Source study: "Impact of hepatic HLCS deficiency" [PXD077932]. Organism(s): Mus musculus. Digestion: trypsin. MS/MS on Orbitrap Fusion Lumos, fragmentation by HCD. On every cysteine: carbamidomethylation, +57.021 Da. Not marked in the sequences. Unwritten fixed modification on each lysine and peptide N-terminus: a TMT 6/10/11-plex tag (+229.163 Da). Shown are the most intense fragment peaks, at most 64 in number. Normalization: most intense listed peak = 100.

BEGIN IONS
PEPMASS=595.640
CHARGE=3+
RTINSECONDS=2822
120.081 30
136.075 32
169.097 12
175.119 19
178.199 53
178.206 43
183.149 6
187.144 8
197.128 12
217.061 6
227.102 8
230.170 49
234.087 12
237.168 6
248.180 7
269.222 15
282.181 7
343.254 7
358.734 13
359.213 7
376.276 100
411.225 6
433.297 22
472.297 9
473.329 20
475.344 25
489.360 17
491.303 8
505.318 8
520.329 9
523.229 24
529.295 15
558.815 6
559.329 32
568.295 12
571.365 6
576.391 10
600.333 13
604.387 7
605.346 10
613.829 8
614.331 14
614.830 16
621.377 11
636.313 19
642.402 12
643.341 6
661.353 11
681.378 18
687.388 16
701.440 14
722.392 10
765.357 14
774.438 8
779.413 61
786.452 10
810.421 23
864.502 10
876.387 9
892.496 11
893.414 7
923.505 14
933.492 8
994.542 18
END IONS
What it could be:
* LTDYGLQEISTCR (confidence 99%)
Modifications: only the fixed ones | Formula: C73[13C]4H126N19[15N]O26S | Matched intensity: 29% | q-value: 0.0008 | From protein: STAM-binding protein (Stambp, Q9CQ26) | Location: 379-391 | Taxon: Mus musculus | Neutral mass: 1783.898 Da | Order not shown by the fragments: T2-D3, S10-C12
Annotated peaks: imm(Y) = 136.075 | y1 = 175.119 | whole tag = 230.170 | b1 = 343.254 | y4 = 523.229 | b3 = 559.329 | y5 = 636.313 | b4 = 722.392 | y6 = 765.357 | b5 = 779.413 | a6 = 864.502 | y7-NH3 = 876.387 | b6 = 892.496 | y7 = 893.414